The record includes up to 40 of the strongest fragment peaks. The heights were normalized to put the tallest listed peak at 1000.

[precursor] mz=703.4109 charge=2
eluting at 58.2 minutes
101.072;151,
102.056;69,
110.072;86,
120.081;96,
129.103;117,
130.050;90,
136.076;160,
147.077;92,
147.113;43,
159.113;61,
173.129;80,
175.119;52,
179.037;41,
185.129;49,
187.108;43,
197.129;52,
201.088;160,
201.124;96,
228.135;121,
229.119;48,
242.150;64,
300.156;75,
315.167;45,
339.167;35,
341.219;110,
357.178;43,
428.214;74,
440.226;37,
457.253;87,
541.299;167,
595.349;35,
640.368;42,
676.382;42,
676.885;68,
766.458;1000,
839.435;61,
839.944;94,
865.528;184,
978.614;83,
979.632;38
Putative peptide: AEVQLVPVLPANR - confident, 99%
Modifications: none | Error: -1.2 ppm | Intensity explained: 67% | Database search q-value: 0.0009 | Observed mass: 1404.807 Da
Annotation: 175.119 [y1] | 457.253 [y4] | 766.458 [y7] | 865.528 [y8] | 978.614 [y9] | 201.088 [b2] | 300.156 [b3] | 428.214 [b4] | 541.299 [b5] | 640.368 [b6] | 440.226 [y4-NH3] | 197.129 [internal VP] | 201.124 [internal EV-CO] | 228.135 [internal VQ] | 229.119 [internal EV] | 242.150 [internal QL] | 339.167 [internal EVQ-H2O] | 341.219 [internal VQL] | 357.178 [internal EVQ] | 101.072 [Q immonium] | 102.056 [E immonium]

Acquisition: Proteolysis: trypsin. Instrument: Q Exactive; fragmentation: HCD.